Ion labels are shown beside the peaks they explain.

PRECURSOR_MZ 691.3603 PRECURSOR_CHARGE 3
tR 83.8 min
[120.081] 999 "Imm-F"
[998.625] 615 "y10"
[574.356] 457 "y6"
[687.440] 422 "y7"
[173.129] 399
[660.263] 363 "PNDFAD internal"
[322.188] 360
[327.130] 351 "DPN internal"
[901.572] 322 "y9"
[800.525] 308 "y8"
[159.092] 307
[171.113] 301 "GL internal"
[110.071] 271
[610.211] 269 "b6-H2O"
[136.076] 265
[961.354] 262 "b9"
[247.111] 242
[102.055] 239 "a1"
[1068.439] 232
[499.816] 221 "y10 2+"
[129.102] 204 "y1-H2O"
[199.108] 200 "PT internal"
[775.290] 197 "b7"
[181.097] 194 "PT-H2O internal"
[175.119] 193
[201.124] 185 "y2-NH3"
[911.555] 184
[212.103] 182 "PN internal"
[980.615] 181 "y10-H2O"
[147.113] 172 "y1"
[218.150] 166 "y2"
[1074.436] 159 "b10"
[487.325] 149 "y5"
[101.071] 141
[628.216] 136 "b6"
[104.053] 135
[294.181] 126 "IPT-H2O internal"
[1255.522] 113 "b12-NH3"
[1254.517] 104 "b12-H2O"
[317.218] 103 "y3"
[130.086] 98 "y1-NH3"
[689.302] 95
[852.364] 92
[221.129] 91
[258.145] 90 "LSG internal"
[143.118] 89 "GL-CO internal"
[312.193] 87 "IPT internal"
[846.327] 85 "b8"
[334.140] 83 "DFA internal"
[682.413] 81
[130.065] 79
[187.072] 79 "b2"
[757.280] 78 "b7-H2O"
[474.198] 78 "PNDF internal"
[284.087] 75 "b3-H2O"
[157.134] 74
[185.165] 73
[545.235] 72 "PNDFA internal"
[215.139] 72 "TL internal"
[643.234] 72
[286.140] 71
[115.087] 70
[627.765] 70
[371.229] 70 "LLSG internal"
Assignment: EGDPNDFADIPTLLSGLVAK
Assignment confidence: 0.99
Modified residues: none
Calculated mass: 2071.0474 Da
Error: +5.7 ppm
Share of listed intensity explained: 71%
Bonds covered: 14 of 19
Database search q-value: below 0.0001

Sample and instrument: Enzyme: trypsin. Spectra were acquired by HCD fragmentation.